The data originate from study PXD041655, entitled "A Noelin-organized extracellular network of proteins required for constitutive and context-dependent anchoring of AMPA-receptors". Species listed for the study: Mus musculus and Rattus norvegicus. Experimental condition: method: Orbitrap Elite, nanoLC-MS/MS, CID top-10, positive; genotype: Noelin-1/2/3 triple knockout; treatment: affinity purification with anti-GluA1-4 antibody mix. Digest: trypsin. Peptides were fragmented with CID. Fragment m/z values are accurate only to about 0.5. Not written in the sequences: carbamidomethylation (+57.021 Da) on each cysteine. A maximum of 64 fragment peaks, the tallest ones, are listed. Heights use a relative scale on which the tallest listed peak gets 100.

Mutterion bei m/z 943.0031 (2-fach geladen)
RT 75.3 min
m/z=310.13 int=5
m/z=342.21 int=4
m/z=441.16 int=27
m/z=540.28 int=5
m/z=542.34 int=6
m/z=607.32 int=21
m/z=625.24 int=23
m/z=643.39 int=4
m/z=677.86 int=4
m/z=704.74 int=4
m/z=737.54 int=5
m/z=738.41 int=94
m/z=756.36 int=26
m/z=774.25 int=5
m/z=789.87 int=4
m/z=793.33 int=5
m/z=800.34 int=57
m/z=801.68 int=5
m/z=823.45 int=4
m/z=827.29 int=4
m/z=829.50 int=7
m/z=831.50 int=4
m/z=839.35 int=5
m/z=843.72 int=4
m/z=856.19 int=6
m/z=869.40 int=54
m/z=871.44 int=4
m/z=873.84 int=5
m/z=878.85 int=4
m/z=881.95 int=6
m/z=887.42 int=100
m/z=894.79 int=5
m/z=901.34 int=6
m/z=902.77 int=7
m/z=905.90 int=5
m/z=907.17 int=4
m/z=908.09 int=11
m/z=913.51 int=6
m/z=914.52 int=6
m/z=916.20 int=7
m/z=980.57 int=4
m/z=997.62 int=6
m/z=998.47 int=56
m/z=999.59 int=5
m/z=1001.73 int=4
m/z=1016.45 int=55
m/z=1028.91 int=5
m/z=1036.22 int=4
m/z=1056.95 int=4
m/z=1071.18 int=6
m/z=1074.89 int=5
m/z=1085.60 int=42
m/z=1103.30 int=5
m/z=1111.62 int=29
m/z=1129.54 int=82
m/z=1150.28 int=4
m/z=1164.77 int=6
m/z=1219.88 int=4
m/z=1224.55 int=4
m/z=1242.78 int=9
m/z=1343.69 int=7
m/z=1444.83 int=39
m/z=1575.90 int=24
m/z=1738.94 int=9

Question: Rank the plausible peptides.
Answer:
  (+27.99)-TIVVTTILESPYVMYK	high, 85%
  T(+27.99)IVVTTILESPYVMYK	very low, 5%
Positional isomers that this scan does not fully resolve.

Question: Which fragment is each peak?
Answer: y_7 = 887.42, b_7-H2O = 738.41, y_9 = 1129.54, y_6 = 800.34, b_9 = 998.47, y_8 = 1016.45, b_8 = 869.40, b_10 = 1085.60, y_12 or b_13 = 1444.83, y_9-H2O = 1111.62, y_3 or b_4 = 441.16, b_7 = 756.36, b_14 = 1575.90, b_6-H2O = 625.24, b_15 = 1738.94, y_10 = 1242.78, y_11 = 1343.69, b_11-H2O = 1164.77, b_5 = 542.34, y_4 = 540.28, b_9+i = 999.59, y_2 = 310.13, b_3 = 342.21, y_10-H2O = 1224.55, b_9-H2O = 980.57, b_6 = 643.39

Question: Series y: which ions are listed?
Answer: y2, y4, y6, y7, y8, y9, y10 and y11.

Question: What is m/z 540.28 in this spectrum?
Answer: Peak at m/z 540.28, assigned y_4: the last 4 residues (VMYK), charge 1+.

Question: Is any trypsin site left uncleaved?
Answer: No.

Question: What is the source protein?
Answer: Glutamate receptor 3 (Gria3, Q9Z2W9, Mus musculus), residues 418 to 433 (other genes whose proteins hold it: 1).